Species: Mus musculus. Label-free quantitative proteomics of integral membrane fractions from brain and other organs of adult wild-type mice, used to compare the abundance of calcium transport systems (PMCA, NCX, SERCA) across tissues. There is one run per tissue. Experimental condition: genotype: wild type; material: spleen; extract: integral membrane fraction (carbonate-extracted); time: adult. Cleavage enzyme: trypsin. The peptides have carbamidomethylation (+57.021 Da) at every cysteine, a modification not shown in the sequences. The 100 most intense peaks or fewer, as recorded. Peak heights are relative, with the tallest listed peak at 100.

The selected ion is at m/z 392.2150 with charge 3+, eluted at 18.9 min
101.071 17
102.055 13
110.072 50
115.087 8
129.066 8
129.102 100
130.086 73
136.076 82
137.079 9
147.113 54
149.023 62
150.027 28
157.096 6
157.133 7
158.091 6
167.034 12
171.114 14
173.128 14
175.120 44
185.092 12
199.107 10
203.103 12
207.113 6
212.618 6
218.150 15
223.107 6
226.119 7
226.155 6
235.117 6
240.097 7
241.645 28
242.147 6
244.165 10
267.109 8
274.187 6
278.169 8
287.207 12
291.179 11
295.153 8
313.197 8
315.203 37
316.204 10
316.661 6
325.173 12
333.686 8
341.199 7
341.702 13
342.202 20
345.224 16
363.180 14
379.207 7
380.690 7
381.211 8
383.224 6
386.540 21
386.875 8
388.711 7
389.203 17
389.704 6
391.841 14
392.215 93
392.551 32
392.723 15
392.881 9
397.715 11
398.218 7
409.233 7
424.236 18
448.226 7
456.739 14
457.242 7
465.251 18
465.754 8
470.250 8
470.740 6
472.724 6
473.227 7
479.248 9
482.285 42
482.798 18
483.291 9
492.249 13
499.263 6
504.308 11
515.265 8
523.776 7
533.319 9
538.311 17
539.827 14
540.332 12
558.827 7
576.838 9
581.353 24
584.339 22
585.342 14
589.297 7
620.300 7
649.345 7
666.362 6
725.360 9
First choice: [+27.9949]-RKPQQQYAK
Confidence: low, 55%
Next best: RK[+27.9949]PQQQYAK, very low, 20%
Precursor neutral mass: 1173.623 Da
Peaks accounted for for the first candidate:
| m/z | ion |
|---|---|
| 129.102 | y1-H2O+ |
| 392.215 | prec+++ |
| 136.076 | Imm-Y |
| 130.086 | y1-NH3+ |
| 147.113 | y1+ |
| 392.551 | prec+++ 13C |
| 386.540 | prec-NH3+++ |
| 101.071 | Imm-Q |
| 389.203 | b6-NH3++ |
| 538.311 | b4+ |
| 218.150 | y2+ |
| 492.249 | y4-NH3+ |
| 325.173 | b5-NH3++ |
| 397.715 | b6++ |
| 137.079 | Imm-Y 13C |
| 479.248 | b7++ |
| 392.881 | prec+++ 13C2 |
| 313.197 | b2+ |
| 381.211 | y3+ |
| 386.875 | prec-NH3+++ 13C |
| 333.686 | b5++ |
| 470.250 | b7-H2O++ |
| 398.218 | b6++ 13C |
| 620.300 | y5-NH3+ |
| 649.345 | b5-NH3+ |
| 388.711 | b6-H2O++ |
| 470.740 | b7-NH3++ |
| 389.704 | b6-NH3++ 13C |
| 666.362 | b5+ |